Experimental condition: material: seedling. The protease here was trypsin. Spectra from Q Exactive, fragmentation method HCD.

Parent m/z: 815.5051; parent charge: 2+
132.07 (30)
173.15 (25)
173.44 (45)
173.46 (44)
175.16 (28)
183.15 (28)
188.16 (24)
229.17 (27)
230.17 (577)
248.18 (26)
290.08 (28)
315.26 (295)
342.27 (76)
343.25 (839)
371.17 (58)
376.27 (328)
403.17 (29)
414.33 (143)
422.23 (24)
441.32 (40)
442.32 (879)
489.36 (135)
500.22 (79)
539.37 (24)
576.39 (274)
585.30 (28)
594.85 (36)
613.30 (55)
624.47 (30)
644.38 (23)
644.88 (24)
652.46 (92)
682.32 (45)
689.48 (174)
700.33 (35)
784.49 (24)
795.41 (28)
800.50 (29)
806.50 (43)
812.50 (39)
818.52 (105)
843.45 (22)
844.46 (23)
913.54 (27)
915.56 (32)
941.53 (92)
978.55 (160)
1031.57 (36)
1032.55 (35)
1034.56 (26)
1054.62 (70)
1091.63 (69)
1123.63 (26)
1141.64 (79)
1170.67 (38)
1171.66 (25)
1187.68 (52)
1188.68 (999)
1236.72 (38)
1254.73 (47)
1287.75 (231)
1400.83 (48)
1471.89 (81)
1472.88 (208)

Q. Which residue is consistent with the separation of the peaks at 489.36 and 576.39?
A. The spacing comes out at 87.03. That corresponds to serine (S), residue mass 87.03.

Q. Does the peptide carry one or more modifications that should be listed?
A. Yes, this peptide carries a TMT 6/10/11-plex tag on the N-terminus, carbamidomethylation on C5 and a TMT 6/10/11-plex tag on K10.

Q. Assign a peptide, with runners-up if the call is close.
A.
  [TMT6plex]-IVPLC[Carbamidomethyl]ELSIK[TMT6plex]: confident, 99%

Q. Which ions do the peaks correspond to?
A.
- 1188.68: y8
- 442.32: b2
- 343.25: b1
- 230.17: intact tag
- 376.27: y1
- 315.26: a1
- 576.39: y3
- 1287.75: y9
- 689.48: y4
- 978.55: y6
- 414.33: a2
- 489.36: y2
- 818.52: y5
- 941.53: b6
- 652.46: b4
- 1141.64: b8
- 500.22: int PLC[Carbamidomethyl]E
- 1054.62: b7
- 1091.63: y7
- 371.17: int PLC[Carbamidomethyl]
- 613.30: int PLC[Carbamidomethyl]EL
- 1254.73: b9
- 806.50: precursor-18^2
- 1236.72: b9-18
- 1170.67: y8-18
- 594.85: y8^2
- 700.33: int PLC[Carbamidomethyl]ELS
- 624.47: a4
- 403.17: int LC[Carbamidomethyl]E
- 800.50: y5-18
- 290.08: int C[Carbamidomethyl]E
- 913.54: a6
- 1123.63: b8-18
- 1171.66: y8-17
- 539.37: b3
- 644.88: y9^2 M+1
- 644.38: y9^2